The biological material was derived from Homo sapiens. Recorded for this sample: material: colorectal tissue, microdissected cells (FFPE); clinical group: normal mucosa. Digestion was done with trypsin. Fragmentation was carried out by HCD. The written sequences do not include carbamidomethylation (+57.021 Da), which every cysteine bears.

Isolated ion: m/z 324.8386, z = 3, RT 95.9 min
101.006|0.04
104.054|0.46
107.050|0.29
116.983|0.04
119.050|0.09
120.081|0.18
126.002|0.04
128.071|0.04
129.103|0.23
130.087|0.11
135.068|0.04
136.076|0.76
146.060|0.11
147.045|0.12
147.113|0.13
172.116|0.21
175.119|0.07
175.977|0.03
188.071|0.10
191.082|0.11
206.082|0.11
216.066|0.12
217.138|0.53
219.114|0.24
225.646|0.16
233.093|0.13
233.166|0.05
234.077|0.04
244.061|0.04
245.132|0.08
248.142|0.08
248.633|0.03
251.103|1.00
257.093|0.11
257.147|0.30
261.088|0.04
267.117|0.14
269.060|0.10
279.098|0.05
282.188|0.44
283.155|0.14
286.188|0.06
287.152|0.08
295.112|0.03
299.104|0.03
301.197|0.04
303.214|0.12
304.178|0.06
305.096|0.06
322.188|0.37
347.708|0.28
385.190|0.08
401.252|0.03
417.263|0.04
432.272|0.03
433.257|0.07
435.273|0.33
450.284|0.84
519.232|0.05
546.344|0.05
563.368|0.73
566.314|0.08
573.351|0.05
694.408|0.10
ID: DYMLFRK
How sure: firm
Formula: C45H69N11O11S; Calculated monoisotopic mass: 971.4899 Da; Precursor mass error: +4.2 ppm; Intensity explained: 62%; Bond coverage: 5 of 6; Measured neutral mass: 971.494 Da; Order not fixed by the main ion series: D1-Y2
Fragment annotation: imm M = 104.054, imm F = 120.081, y1-H2O = 129.103, y1-NH3 = 130.087, imm Y = 136.076, y1 = 147.113, internal ML-CO = 217.138, y3++ = 225.646, internal ML = 245.132, a2 = 251.103, b2-H2O = 261.088, internal YM-CO = 267.117, b2 = 279.098, y4++ = 282.188, y2-NH3 = 286.188, internal YM = 295.112, y2 = 303.214, internal FR = 304.178, y5++ = 347.708, internal LFR = 417.263, y3-H2O = 432.272, y3-NH3 = 433.257, y3 = 450.284, y4-NH3 = 546.344, y4 = 563.368, y5 = 694.408